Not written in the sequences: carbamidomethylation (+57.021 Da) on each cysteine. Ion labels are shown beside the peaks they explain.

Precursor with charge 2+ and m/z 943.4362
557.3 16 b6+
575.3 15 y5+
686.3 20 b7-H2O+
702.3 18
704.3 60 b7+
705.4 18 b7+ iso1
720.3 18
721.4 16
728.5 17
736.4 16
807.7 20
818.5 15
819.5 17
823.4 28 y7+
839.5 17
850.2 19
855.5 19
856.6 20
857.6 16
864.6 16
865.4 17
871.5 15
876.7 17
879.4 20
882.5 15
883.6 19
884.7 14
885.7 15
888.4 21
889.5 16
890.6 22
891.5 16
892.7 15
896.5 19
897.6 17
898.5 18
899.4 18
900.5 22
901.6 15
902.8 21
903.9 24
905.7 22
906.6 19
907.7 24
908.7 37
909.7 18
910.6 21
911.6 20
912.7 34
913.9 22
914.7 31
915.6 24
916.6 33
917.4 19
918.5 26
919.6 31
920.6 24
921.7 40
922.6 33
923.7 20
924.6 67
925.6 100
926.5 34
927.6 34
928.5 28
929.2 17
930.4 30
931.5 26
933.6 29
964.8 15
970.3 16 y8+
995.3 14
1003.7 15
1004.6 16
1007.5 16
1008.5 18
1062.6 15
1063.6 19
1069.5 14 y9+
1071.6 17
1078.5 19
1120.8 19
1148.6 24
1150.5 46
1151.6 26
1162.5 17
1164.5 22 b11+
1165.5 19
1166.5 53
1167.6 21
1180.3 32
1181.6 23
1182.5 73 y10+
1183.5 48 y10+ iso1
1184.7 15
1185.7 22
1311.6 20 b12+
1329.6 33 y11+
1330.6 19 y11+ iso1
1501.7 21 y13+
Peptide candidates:
* GVDLGDFP[Oxidation]VM[Oxidation]TFAEAER (75%)
Precursor neutral mass: 1884.858 Da

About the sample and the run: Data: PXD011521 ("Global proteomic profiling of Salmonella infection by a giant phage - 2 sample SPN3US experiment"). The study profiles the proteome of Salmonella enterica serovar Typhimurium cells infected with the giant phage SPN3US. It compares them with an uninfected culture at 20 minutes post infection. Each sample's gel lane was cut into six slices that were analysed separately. Protein cleavage by trypsin. Mass spectrometer used: LTQ Orbitrap Velos. Low-resolution MS/MS; allow 0.5 m/z on fragment masses.